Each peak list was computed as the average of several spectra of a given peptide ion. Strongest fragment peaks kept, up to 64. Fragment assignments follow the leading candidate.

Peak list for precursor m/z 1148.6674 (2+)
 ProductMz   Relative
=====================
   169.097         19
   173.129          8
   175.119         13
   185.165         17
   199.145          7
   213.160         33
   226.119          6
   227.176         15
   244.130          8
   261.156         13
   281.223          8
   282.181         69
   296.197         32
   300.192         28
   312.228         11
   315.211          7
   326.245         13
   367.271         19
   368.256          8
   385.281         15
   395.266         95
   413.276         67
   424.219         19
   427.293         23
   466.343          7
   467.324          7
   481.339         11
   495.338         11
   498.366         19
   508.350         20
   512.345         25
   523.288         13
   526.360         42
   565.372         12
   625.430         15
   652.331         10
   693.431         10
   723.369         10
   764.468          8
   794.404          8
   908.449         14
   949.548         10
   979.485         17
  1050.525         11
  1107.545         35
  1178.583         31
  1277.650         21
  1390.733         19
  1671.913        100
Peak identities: {"y_2 +NK": 261.16, "y_3 +Y": 424.22, "y_4 +V": 523.29, "y_5 +E": 652.33, "y_6 +A": 723.37, "y_7 +A": 794.40, "y_8 +N": 908.45, "y_9 +A": 979.49, "y_10 +A": 1050.53, "y_11 +G": 1107.55, "y_12 +A": 1178.58, "y_13 +V": 1277.65, "y_14 +L": 1390.73, "y_17 +PAL": 1671.91, "b_2 +VL": 213.16, "b_3 +S": 300.19, "b_4 +L": 413.28, "b_5 +L": 526.36, "b_6 +V": 625.43, "y_2-NH3": 244.13, "b_3-H2O": 282.18, "b_4-H2O": 395.27, "b_5-H2O": 508.35, "a_2": 185.17, "a_4": 385.28, "a_5": 498.37, "internal PA": 169.10, "internal LL": 227.18, "internal LLV": 326.25, "internal LSLL": 427.29, "internal PALLVA": 565.37}
Peptide: VLSLLVPALLVAGAANAAEVYNK
Posterior probability: 0.99
Could also be: none found
Modified residues: none
Elemental formula: C106H178N26O30
Monoisotopic mass: 2295.3202 Da
Matched intensity: 80%
From protein: Outer membrane porin C (ompC, P06996)
Residues: 5-27
Species: Escherichia coli
Order not shown by the fragments: V1-L2, P7-L9, N22-K23

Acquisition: The sample analysed here came from Escherichia coli. How were the ions fragmented? By HCD.